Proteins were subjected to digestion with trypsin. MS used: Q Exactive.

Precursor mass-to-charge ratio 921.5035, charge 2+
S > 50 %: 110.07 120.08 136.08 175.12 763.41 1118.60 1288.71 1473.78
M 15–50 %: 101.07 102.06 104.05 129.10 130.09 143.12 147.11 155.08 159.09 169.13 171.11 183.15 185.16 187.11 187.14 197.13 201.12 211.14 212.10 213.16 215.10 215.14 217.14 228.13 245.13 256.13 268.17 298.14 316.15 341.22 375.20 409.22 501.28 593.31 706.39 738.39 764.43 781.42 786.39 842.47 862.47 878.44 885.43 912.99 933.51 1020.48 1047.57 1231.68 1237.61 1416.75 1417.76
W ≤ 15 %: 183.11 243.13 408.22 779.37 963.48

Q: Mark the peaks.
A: imm(Q) = 101.07; imm(E) = 102.06; imm(F) = 120.08; int. LG-CO = 143.12; int. GP = 155.08; int. LG = 171.11; y(1) = 175.12; int. PL-CO = 183.15; int. PL = 211.14; a(3) = 228.13; b(3) = 256.13; int. GPL = 268.17; y(3) = 375.20; b(5)-H2O = 408.22; b(7)-H2O = 593.31; y(6) = 706.39; y(7) = 763.41; y(17)^2+ = 842.47; y(8) = 862.47; parent-NH3^2+ = 912.99; y(9) = 933.51; b(11)-NH3 = 963.48; y(10) = 1047.57; y(11) = 1118.60; y(12) = 1231.68; y(13) = 1288.71; y(14) = 1416.75; y(14) iso1 = 1417.76; y(15) = 1473.78

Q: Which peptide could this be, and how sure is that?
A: TGPLGQGIANAVGFAIAER
ID confidence: 99%

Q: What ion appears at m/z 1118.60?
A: The peak at m/z 1118.60 is assigned to y(11), which represents the last 11 residues (ANAVGFAIAER), charge 1+.

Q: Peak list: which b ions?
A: b3.

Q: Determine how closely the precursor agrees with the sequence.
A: The calculated m/z equals 921.4970; accordingly, the error equals +7.0 ppm.

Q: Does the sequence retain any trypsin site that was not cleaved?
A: No, none.